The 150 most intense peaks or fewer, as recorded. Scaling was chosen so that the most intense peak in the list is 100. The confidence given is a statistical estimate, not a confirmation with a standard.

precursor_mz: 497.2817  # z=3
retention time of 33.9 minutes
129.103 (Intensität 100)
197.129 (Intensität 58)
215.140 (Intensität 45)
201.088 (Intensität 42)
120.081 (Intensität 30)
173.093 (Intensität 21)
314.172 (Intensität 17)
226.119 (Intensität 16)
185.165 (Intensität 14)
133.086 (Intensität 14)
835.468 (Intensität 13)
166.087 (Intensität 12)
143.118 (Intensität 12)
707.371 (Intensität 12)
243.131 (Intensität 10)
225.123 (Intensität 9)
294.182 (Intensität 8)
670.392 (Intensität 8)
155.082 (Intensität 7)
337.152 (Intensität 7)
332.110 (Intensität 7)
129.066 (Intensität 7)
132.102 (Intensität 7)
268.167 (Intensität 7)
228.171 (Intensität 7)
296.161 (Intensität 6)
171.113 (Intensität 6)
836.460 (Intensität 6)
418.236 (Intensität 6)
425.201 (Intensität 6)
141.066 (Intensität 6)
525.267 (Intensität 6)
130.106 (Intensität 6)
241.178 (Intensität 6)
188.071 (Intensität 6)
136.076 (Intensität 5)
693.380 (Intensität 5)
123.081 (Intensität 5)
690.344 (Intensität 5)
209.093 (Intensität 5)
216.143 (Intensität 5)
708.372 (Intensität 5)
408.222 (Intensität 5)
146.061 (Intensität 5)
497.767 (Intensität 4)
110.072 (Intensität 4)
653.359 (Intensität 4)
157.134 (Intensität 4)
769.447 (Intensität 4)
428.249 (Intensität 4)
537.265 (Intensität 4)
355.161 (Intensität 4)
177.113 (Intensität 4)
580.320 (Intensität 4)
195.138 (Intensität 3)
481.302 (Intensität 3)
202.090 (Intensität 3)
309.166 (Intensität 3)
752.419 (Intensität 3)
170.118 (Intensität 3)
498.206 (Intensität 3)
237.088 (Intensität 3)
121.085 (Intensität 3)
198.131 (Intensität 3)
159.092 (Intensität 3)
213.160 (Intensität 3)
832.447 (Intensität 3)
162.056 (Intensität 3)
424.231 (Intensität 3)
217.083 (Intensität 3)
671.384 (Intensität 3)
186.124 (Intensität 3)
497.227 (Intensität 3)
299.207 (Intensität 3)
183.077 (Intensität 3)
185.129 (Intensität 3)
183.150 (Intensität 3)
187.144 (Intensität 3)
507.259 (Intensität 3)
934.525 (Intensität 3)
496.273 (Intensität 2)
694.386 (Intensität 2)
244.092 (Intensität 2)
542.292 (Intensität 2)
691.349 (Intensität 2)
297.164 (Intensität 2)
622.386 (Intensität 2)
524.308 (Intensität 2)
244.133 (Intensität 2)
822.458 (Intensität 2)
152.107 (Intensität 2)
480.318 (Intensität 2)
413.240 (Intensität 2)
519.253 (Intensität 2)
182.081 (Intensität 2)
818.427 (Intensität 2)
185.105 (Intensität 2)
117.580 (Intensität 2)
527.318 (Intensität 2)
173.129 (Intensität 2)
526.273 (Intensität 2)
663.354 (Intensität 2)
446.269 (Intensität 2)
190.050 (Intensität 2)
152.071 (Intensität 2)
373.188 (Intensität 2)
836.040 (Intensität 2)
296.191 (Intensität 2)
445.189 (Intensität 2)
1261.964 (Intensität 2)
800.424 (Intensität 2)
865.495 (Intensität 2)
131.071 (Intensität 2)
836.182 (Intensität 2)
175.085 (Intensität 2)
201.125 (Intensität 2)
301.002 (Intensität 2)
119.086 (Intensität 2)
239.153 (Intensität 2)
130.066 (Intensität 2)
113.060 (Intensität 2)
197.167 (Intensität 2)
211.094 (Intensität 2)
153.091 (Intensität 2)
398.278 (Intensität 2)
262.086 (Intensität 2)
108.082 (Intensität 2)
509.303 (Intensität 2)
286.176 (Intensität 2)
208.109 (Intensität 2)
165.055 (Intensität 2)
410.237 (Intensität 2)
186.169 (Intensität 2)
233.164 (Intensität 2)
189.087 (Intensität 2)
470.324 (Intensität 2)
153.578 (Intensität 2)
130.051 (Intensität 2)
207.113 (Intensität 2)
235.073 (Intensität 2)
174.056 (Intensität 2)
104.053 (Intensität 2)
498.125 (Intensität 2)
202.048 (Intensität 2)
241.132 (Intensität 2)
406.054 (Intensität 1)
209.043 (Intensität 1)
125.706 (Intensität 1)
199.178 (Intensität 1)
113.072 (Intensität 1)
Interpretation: ELAELVKGLENKF (99%)
Mass error: +3.0 ppm | Bonds covered: 10 of 12 | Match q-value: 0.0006 | Protein match: Multifunctional fusion protein (rplJL, A0A0K2G9H7) | Residues: 202-214 | Taxon: Nitrospira moscoviensis
What each peak is:
120.081 → Imm-F
121.085 → Imm-F 13C
166.087 → y1
215.140 → a2
216.143 → a2 13C
225.123 → b2-18
243.131 → b2
244.133 → b2 13C
286.176 → a3
294.182 → y2
296.161 → b3-18
297.164 → b3-18 13C
299.207 → int KGL
314.172 → b3
398.278 → int LVKG
408.222 → y3
413.240 → int AELV
418.236 → y7^2
425.201 → b4-18
428.249 → int KGLE
519.253 → y4-18
524.308 → y9^2
537.265 → y4
580.320 → y10-17^2
690.344 → y6-17
691.349 → y6-17 13C
707.371 → y6
708.372 → y6 13C
818.427 → y7-17
822.458 → b8-18
835.468 → y7
934.525 → y8

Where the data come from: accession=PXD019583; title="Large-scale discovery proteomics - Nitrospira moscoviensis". The biological source of the sample is Nitrospira moscoviensis. Experimental condition: strain: M-1; genome: NZ_CP011801.1; material: cells; medium: NOB mineral salts medium with nitrite; setting: membrane bioreactor, steady state; extract: membrane protein fraction (DDM solubilised). The protease here was chymotrypsin. Acquisition instrument: Q Exactive.